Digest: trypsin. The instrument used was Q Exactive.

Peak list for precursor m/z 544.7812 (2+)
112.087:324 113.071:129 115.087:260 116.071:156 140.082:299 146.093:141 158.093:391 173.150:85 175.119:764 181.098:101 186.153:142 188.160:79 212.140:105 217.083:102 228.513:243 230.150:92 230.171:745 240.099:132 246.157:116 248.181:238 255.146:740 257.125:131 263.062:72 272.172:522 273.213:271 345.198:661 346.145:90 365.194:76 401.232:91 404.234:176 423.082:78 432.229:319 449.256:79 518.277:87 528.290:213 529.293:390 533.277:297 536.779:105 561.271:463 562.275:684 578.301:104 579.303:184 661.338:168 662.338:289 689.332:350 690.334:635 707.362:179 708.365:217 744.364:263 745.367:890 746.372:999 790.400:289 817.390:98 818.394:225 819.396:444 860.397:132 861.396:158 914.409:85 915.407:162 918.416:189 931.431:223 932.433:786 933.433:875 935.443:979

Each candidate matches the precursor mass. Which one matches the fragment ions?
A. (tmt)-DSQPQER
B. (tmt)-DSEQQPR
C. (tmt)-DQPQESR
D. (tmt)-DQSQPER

Option B. b and y ions that find a matching peak: 4 for A, 9 for B, 3 for C and 3 for D.

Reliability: 0.98
Ions assigned:
y1: 175.119
y2: 272.172
y4: 528.290
y6: 744.364
b1: 345.198
b2: 432.229
b3: 561.271
b4: 689.332
b5: 817.390
y1-NH3: 158.093
y2-NH3: 255.146
a2: 404.234
a3: 533.277
a4: 661.338
imm(R-NH3): 112.087
cleaved tag: 230.171